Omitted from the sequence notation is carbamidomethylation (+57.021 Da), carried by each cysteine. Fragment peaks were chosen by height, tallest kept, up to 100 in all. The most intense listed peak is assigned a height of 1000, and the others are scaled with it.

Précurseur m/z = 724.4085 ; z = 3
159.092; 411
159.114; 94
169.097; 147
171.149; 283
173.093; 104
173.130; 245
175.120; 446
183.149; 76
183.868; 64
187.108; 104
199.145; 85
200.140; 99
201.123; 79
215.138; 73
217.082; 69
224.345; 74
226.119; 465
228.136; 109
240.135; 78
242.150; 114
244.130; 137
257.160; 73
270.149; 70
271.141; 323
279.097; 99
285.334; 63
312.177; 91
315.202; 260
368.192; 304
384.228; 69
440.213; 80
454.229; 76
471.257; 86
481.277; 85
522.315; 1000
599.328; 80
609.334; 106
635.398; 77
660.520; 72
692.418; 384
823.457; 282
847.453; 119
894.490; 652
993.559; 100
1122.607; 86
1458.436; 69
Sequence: VSGVNLPAAQLQVAMGIPLHR - 0.99
Formula: C96H163N29O26S | Matched intensity: 65% | Bond coverage: 10 of 20 | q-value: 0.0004 | Protein match: Biotin carboxylase (SMACR_09567, A0A8S8ZG96) | Protein positions: 386-406 | Precursor neutral mass: 2170.204 Da | Termini: one end was not made by the enzyme | Order not fixed by the main ion series: V1-S2, V4-Q12, P18-L19
Marked peaks:
m/z 175.12: y1
m/z 312.18: y2
m/z 522.32: y4
m/z 635.40: y5
m/z 692.42: y6
m/z 823.46: y7
m/z 894.49: y8
m/z 993.56: y9
m/z 187.11: b2
m/z 244.13: b3
m/z 609.33: y11-NH3 2+
m/z 169.10: b2-H2O
m/z 226.12: b3-H2O
m/z 440.21: b5-NH3
m/z 159.11: a2
m/z 200.14: internal-NL-CO
m/z 228.14: internal-NL
m/z 240.14: internal-PAA
m/z 242.15: internal-QL
m/z 271.14: internal-GVN
m/z 368.19: internal-PAAQ
m/z 481.28: internal-PAAQL

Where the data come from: Sample origin: Sordaria macrospora. Proximity labeling (BioID) with a smaller miniTurboID biotin ligase was tested in the filamentous fungus Sordaria macrospora, using the STRIPAK interactor SCI1 as bait. Strains expressing SCI1-TurboID, SCI1-miniTurboID (complementing a sci1 deletion) or free TurboID (control) were grown in three biological replicates, and biotinylated proteins were enriched and identified by label-free LC-MS. Conditions of this sample: material: mycelium, biotin affinity-enriched proteins; medium: Biomalt maize medium. Peptides were generated by digestion with trypsin. Instrument for these spectra: Q Exactive HF. Peaks come from MaxQuant's processed lists, in which most multiply charged fragments are given as 1+.